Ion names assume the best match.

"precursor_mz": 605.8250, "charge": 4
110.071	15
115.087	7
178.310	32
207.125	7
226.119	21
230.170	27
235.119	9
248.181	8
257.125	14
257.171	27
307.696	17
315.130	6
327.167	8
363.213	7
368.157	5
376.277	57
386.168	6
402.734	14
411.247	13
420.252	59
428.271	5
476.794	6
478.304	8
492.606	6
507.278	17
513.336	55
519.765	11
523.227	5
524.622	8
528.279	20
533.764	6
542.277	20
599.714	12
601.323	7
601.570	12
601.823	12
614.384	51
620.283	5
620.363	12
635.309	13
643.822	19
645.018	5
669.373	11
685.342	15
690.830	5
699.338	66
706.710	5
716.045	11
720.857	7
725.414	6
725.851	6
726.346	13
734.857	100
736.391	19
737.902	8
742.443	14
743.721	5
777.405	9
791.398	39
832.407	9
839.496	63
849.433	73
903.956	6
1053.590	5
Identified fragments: 734.86 (b11^2), 849.43 (b5), 699.34 (b10^2), 839.50 (y5), 420.25 (y5^2), 376.28 (y1), 513.34 (y2), 614.38 (y3), 791.40 (b12^2), 257.17 (y2^2), 230.17 (intact tag), 226.12 (internal PQ), 542.28 (b7^2), 507.28 (b2), 307.70 (y3^2), 110.07 (imm(H)), 257.13 (internal GQA), 742.44 (y4), 635.31 (b9^2), 726.35 (b11-NH3^2), 411.25 (y5-H2O^2), 601.82 (prec-NH3^4 M+1), 601.57 (prec-NH3^4), 620.36 (b3), 669.37 (y10^2), 235.12 (internal PH), 832.41 (b5-NH3), 327.17 (internal PQT), 524.62 (y12^3), 737.90 (y11^2), 363.21 (y4-NH3^2), 601.32 (prec-H2O^4), 207.13 (internal PH-CO), 533.76 (b7-NH3^2), 315.13 (internal EGQ), 476.79 (y6^2), 903.96 (b14^2), 386.17 (internal EGQA), 725.85 (b11-H2O^2), 725.41 (y4-NH3), 620.28 (internal PHEGQA), 690.83 (b10-NH3^2)
Best hit: [TMT6plex]-YNIDNPHEGQALPQTHK[TMT6plex], 99%
Mods: a TMT 6/10/11-plex tag on the N-terminus and a TMT 6/10/11-plex tag on K17
Cleavages seen: 13 of 16
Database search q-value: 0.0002

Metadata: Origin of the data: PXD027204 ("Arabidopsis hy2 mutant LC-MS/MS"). This sample is of Arabidopsis thaliana origin. Recorded for this sample: strain: Col-4; material: seedlings; genotype: wild type; medium: half-strength Murashige and Skoog, 1% sucrose, agar; fraction: 5. Cleaved with trypsin. Run on Orbitrap Fusion Lumos, fragmented with HCD.